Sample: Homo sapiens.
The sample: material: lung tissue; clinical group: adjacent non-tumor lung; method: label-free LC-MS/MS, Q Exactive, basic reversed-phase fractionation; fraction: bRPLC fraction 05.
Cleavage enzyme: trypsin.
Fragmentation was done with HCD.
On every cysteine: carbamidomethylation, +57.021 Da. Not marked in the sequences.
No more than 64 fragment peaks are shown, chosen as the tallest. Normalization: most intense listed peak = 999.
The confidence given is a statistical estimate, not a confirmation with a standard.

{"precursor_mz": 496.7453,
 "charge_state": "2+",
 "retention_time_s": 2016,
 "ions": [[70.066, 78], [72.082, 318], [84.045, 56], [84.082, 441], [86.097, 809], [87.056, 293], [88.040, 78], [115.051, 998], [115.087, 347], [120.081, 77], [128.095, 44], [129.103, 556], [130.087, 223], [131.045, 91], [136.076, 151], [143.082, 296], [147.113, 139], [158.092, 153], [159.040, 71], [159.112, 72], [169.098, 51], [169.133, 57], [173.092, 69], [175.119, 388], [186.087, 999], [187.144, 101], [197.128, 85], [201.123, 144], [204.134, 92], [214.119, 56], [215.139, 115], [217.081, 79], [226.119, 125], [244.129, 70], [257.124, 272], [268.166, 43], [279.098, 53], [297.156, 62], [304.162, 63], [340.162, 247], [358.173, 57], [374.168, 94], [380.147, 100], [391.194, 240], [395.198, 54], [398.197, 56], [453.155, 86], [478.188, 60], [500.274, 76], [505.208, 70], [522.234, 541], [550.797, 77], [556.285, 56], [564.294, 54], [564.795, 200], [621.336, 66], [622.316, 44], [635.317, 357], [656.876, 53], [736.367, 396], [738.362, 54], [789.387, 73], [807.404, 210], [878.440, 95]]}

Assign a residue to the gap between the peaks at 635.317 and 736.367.
The step is 101.050; threonine (T) has residue mass 101.048 and matches it.

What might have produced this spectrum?
(carb)-AAATLMSER
Chance of being right: 99%
Alternatives: none

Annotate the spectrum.
b2 at 186.09, b1 at 115.05, L/I immonium at 86.10, y4 at 522.23, y6 at 736.37, y1 at 175.12, y5 at 635.32, internal AA-CO at 115.09, internal AA at 143.08, a1 at 87.06, b3 at 257.12, b4-H2O at 340.16, y3 at 391.19, y7 at 807.40, a2 at 158.09, internal AAT-H2O at 226.12, internal TL at 215.14, internal TL-CO at 187.14, y8 at 878.44, y3-NH3 at 374.17, internal TL-H2O at 197.13, internal SE at 217.08, y7-H2O at 789.39, internal AAT at 244.13, y4-NH3 at 505.21, internal AT at 173.09, y2 at 304.16, b4 at 358.17, E-H2O immonium at 84.05, y7-H2O++ at 395.20